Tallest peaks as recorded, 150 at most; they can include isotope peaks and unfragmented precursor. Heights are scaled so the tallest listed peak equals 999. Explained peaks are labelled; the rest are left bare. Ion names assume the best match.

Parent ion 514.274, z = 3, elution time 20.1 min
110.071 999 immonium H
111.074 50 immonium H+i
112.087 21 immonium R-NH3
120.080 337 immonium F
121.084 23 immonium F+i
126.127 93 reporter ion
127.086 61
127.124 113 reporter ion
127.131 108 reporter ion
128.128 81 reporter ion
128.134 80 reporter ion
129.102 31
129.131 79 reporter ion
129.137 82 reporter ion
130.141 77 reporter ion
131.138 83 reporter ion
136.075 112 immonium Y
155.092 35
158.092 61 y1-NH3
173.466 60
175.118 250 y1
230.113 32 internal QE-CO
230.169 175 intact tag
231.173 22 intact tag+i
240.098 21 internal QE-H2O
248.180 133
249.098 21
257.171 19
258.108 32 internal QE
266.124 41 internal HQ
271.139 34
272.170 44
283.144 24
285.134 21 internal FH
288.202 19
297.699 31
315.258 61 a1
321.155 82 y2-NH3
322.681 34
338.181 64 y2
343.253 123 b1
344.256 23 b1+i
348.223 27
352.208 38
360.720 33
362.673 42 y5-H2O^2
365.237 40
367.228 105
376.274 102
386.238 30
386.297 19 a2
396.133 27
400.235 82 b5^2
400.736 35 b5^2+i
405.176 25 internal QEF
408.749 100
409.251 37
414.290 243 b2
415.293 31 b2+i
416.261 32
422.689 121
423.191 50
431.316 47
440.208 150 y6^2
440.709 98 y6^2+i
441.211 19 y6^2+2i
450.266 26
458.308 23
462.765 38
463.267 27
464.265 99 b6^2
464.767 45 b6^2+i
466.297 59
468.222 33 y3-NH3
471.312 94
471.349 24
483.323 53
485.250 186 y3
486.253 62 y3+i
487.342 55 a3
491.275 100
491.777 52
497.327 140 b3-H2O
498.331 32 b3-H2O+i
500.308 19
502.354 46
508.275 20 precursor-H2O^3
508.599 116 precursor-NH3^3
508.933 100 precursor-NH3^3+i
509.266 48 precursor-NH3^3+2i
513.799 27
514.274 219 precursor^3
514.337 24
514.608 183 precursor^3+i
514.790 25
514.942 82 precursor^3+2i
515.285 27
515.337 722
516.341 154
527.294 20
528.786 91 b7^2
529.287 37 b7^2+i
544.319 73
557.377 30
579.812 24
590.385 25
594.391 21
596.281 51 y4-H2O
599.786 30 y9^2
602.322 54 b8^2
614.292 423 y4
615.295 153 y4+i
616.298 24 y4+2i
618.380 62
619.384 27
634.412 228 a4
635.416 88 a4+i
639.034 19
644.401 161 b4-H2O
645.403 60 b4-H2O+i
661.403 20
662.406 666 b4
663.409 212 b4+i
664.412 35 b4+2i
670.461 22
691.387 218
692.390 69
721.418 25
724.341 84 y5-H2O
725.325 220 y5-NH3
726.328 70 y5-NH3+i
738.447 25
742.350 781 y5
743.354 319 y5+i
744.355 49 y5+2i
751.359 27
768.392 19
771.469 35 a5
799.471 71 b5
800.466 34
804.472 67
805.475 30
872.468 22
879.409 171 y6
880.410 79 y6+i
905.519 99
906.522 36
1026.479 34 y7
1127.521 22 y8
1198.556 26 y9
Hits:
1) (+229.16)-IATFHQEFYR	0.99
Mods: a TMT 6/10/11-plex tag on the N-terminus | Chemical formula: C70[13C]4H106N17[15N]O18 | Monoisotopic mass: 1539.8037 Da | Share of listed intensity explained: 72% | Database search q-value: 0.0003 | From protein: Uncharacterized protein (CTHT_0033450, G0S5S5) | Protein positions: 448-457 | Protein's organism: Chaetomium thermophilum | Residues whose order the peaks leave open: none

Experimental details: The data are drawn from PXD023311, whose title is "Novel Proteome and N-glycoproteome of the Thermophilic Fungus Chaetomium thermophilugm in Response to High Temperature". Source species: Thermochaetoides thermophila. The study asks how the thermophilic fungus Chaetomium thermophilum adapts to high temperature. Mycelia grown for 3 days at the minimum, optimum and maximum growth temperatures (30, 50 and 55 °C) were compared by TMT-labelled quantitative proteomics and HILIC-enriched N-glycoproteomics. Recorded for this sample: strain: CGMCC 3.17990; material: mycelium; medium: CCM medium; time: 3 days growth; temperature: 30, 50 and 55 °C mixed in one TMT set; fraction: 17. Peptides were generated by digestion with trypsin. Fragmentation: HCD; instrument: Q Exactive Plus.